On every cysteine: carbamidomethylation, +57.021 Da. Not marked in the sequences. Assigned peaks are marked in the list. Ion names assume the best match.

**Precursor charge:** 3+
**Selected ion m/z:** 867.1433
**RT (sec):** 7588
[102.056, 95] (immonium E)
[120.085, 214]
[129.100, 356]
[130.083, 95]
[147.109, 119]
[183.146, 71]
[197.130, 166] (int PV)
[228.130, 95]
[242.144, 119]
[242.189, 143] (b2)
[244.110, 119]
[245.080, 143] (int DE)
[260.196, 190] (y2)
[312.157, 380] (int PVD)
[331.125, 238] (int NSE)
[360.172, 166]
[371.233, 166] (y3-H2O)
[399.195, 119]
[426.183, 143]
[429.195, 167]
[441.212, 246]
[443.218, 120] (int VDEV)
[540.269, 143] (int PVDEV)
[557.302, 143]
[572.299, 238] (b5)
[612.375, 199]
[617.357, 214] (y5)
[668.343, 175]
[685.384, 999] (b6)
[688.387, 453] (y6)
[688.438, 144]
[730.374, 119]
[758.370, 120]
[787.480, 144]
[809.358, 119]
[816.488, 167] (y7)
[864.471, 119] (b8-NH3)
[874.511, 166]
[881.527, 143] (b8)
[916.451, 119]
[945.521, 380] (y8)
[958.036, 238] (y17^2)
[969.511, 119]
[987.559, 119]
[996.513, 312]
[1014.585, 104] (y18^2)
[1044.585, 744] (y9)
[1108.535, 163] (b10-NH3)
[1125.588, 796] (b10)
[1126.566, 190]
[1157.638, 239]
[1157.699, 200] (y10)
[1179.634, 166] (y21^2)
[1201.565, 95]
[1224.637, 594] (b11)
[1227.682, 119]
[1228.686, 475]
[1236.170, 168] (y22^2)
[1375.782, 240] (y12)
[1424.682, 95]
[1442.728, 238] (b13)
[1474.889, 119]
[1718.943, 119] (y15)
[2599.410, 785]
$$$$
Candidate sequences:
1. KINSELPVDEVFAIVEKAIDELK - 99%
Mods: none | Monoisotopic mass: 2598.4156 Da | Intensity explained: 57% | Cleavages seen: 14 of 22 | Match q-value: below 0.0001 | Neutral mass: 2598.408 Da

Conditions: This sample is of Cyprinus carpio origin. Mucus solubilized in urea/thiourea/CHAPS lysis buffer, sonicated; 1D SDS-PAGE, silver staining, in-gel trypsin digestion; nano-LC on a 25 cm PepMap C18 column, TripleTOF 5600+ with IDA library runs and SWATH quantification. The sample: material: skin mucus; treatment: non-exposed control; group: non-exposed control. The sample was digested using trypsin. Instrument | TripleTOF 5600.